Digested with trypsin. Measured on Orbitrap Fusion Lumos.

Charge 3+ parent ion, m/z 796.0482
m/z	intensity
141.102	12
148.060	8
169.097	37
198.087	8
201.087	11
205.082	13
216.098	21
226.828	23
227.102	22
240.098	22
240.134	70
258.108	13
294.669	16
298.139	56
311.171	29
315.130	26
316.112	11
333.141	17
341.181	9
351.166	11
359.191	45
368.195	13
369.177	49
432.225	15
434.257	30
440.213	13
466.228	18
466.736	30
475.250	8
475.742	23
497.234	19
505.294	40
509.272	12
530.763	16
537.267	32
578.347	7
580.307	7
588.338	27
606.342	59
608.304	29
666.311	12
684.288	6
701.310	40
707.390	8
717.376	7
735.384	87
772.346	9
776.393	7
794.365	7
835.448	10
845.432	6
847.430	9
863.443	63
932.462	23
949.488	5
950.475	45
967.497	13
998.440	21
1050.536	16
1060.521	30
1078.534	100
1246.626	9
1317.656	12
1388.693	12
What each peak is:
internal-PA-CO	141.102
y1	148.060
internal-PA	169.097
internal-QS-H2O	198.087
internal-EA	201.087
y2	205.082
internal-QS	216.098
internal-PE	227.102
internal-EQ-H2O	240.098
internal-PAA	240.134
internal-EQ	258.108
internal-APE	298.139
internal-PAAA	311.171
y3-H2O	315.130
y3-NH3	316.112
y3	333.141
internal-QPAA	368.195
internal-AAPE	369.177
b1	434.257
internal-PEAPA	466.228
internal-PAAEQ	497.234
b2	505.294
internal-PAAAPE	537.267
a3	578.347
b3	606.342
y7-NH3	684.288
y7	701.310
a4	707.390
b4-H2O	717.376
b4	735.384
y8	772.346
a5	835.448
b5-H2O	845.432
b5	863.443
b6-H2O	932.462
b6	950.475
y10	998.440
a7	1050.536
b7-H2O	1060.521
b7	1078.534
b9	1246.626
b10	1317.656
b11	1388.693
First choice: [TMTpro]-EATEQSQPAAAPEAPAAEQGE (confidence 99%)
Mods: a TMTpro tag on the N-terminus
Monoisotopic mass: 2385.1257 Da
Residues whose order the peaks leave open: P8-A9, P12-E13, P15-E18